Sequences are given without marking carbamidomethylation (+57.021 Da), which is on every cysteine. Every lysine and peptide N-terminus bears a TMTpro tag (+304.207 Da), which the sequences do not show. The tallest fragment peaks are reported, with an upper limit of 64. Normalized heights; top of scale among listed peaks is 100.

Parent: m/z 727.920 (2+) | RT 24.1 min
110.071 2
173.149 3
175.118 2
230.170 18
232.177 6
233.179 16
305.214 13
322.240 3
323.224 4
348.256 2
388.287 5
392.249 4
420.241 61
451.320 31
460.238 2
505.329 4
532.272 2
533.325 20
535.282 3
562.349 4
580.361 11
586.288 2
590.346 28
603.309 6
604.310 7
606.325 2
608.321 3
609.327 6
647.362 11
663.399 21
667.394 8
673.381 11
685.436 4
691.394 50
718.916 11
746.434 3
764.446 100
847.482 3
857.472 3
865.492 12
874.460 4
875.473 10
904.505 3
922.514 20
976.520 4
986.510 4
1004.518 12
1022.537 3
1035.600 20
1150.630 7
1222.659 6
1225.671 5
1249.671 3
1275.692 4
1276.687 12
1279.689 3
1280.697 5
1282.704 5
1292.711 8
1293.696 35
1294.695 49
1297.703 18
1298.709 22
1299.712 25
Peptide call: DLGTPSEK
Conf.: secure, 99%
Chemical formula: C51[13C]14H109N11[15N]4O21
Calculated monoisotopic mass: 1453.8274 Da
Cleavages seen: 7 of 7
Protein's organism: Homo sapiens
Neutral mass: 1453.825 Da
Order not shown by the fragments: none
Assigned peaks:
| m/z | ion |
|---|---|
| 764.446 | y(4) |
| 420.241 | b(1) |
| 691.394 | b(4) |
| 451.320 | y(1) |
| 590.346 | b(3) |
| 663.399 | a(4) |
| 533.325 | b(2) |
| 922.514 | y(6) |
| 1035.600 | y(7) |
| 305.214 | intact tag |
| 865.492 | y(5) |
| 1004.518 | b(7) |
| 580.361 | y(2) |
| 718.916 | precursor-H2O++ |
| 673.381 | b(4)-H2O |
| 875.473 | b(6) |
| 667.394 | y(3) |
| 505.329 | a(2) |
| 986.510 | b(7)-H2O |
| 392.249 | a(1) |
| 976.520 | a(7) |
| 562.349 | a(3) |
| 746.434 | y(4)-H2O |
| 904.505 | y(6)-H2O |
| 857.472 | b(6)-H2O |
| 847.482 | y(5)-H2O |

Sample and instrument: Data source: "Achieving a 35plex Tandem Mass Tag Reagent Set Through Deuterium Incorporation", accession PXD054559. Derived from Homo sapiens. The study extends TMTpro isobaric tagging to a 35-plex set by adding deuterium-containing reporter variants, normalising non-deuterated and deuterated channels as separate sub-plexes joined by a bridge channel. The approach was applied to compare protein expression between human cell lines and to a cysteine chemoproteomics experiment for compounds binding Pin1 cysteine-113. Sample details: material: cells. Cleavage enzyme: trypsin. Fragmentation used: HCD.